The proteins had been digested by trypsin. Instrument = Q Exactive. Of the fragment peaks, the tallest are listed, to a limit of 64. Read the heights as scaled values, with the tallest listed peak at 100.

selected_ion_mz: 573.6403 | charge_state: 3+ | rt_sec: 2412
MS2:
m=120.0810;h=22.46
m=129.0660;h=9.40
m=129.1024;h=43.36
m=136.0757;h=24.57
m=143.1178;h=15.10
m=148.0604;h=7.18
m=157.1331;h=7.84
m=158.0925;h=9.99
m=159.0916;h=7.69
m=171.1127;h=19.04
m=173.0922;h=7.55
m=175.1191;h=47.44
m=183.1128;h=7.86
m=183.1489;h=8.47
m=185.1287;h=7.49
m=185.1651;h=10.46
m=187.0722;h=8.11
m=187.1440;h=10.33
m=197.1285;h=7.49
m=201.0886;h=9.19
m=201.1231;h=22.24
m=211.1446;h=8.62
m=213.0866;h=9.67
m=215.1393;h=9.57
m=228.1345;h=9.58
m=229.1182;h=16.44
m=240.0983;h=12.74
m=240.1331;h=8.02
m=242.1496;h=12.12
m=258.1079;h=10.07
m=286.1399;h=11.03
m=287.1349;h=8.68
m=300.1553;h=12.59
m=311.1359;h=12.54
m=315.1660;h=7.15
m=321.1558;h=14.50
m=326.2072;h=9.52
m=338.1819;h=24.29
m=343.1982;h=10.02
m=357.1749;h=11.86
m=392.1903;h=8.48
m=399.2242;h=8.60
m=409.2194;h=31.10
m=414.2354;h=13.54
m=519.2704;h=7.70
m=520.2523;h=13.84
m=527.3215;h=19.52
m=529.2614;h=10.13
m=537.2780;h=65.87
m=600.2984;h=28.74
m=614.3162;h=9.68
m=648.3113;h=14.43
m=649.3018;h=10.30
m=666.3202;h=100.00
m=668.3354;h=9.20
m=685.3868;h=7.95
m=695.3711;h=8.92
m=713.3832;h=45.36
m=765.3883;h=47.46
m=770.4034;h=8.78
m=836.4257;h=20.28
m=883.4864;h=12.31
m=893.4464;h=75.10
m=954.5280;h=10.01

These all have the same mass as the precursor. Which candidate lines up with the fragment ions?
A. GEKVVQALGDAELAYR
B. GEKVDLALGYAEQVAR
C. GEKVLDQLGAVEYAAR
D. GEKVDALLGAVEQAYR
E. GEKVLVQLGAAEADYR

It's D: GEKVDALLGAVEQAYR.

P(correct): 0.99
Annotated peaks: 666.3202 is y(5), 893.4464 is y(8), 537.2780 is y(4), 765.3883 is y(6), 175.1191 is y(1), 713.3832 is b(7), 409.2194 is y(3), 600.2984 is b(6), 136.0757 is imm Y, 338.1819 is y(2), 201.1231 is internal VE-CO, 836.4257 is y(7), 171.1127 is internal LG, 229.1182 is internal VE, 143.1178 is internal LG-CO, 321.1558 is y(2)-NH3, 648.3113 is y(5)-H2O, 520.2523 is y(4)-NH3, 414.2354 is b(4), 240.0983 is internal EQ-H2O, 300.1553 is internal DAL, 883.4864 is b(9), 242.1496 is internal LGA, 357.1749 is internal VEQ, 286.1399 is internal VDA, 529.2614 is b(5), 258.1079 is internal EQ, 343.1982 is internal KVD, 954.5280 is b(10), 158.0925 is y(1)-NH3, 228.1345 is internal GAV, 129.0660 is internal GA, 695.3711 is b(7)-H2O, 399.2242 is internal VDAL, 392.1903 is y(3)-NH3, 187.0722 is b(2), 685.3868 is a(7), 157.1331 is internal AL-CO, 519.2704 is y(4)-H2O, 185.1287 is internal AL, 315.1660 is b(3)